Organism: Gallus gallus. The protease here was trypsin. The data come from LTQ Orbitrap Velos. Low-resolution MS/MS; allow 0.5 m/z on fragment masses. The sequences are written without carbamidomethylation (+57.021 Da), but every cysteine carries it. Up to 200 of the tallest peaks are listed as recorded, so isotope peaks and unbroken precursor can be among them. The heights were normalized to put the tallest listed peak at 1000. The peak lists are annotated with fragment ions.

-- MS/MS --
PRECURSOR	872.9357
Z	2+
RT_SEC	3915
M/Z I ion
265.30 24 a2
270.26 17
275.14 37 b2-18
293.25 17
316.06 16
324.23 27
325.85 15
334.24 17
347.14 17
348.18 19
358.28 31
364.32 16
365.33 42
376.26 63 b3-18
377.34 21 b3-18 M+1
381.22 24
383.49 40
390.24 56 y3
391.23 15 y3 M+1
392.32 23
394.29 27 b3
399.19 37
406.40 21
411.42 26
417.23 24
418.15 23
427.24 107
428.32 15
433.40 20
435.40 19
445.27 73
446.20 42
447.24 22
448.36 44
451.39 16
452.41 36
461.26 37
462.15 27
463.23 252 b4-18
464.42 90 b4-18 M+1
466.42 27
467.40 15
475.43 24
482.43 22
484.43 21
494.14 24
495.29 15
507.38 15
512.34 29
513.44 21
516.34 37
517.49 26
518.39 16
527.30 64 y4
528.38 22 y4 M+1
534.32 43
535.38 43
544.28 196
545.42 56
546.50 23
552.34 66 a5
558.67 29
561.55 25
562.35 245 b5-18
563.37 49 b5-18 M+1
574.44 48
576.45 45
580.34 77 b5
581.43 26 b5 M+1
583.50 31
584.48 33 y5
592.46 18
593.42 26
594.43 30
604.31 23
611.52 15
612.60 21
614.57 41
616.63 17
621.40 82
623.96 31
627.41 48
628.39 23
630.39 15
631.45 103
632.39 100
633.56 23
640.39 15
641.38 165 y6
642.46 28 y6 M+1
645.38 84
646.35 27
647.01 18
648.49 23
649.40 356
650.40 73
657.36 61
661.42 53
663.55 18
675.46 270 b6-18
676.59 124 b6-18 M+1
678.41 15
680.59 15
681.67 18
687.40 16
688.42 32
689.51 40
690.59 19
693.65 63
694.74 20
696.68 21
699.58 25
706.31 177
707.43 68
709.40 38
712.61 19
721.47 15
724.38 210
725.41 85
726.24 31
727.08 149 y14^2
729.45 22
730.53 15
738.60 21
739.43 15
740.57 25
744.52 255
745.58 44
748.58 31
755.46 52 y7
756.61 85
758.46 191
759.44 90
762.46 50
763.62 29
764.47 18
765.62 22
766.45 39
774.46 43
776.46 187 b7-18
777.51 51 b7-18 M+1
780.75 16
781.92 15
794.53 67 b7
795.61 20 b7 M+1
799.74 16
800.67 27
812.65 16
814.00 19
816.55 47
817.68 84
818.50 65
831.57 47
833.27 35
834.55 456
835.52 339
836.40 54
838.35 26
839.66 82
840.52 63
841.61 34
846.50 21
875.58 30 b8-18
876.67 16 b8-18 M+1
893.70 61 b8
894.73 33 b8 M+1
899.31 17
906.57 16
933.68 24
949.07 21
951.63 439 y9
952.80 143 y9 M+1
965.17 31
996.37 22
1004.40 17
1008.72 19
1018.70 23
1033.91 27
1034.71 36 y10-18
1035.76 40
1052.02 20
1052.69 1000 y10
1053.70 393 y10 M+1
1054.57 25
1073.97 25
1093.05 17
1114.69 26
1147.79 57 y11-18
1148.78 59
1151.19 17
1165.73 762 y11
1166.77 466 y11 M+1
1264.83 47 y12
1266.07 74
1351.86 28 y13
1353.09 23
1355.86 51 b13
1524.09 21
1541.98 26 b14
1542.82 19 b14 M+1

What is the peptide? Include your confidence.
EYTSVITVPNGGHWGK
P(correct): 99%

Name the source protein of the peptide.
Vitelline membrane outer layer protein 1 (VMO1, P41366), residues 24 to 39.